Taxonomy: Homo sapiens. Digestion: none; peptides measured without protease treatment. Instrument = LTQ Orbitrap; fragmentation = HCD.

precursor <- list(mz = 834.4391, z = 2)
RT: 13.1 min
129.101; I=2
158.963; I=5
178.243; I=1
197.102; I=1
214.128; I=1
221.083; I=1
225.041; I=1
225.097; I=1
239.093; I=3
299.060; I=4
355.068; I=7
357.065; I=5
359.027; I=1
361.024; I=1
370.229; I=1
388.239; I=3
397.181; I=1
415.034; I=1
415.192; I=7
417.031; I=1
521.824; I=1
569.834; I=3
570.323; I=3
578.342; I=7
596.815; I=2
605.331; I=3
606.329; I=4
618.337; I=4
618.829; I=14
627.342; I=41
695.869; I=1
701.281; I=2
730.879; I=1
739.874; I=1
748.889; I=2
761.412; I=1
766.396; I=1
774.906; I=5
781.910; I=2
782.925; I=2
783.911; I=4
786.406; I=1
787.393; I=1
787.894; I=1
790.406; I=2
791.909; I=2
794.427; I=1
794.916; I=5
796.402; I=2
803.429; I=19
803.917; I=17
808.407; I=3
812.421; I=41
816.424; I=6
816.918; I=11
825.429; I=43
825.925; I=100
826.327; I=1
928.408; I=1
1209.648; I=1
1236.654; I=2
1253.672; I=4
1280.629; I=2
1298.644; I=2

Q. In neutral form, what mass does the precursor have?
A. 1666.864 Da, calculated as (m/z − 1.00728) × 2.

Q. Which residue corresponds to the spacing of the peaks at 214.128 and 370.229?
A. The step is 156.101; arginine (R) has residue mass 156.101 and matches it.

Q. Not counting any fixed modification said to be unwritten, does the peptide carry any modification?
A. The answer is no.

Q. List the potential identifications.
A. GRRTLRVQGNDHSAT [0.99]

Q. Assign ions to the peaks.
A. 415.192: y4, 701.281: y7, 928.408: y9, 1298.644: y12, 214.128: b2, 370.229: b3, 569.834: b10 2+, 1253.672: b11, 627.342: b11 2+, 695.869: b12 2+, 774.906: b14 2+, 397.181: y4-H2O, 1280.629: y12-H2O, 197.102: b2-NH3, 1236.654: b11-NH3, 618.337: b11-H2O 2+, 618.829: b11-NH3 2+, 730.879: b13-NH3 2+, 766.396: b14-NH3 2+, 825.429: p-H2O 2+, 825.925: p-NH3 2+, 225.097: int. HS

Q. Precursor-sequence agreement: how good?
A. m/z (calc) = 834.4379; error = +1.5 ppm.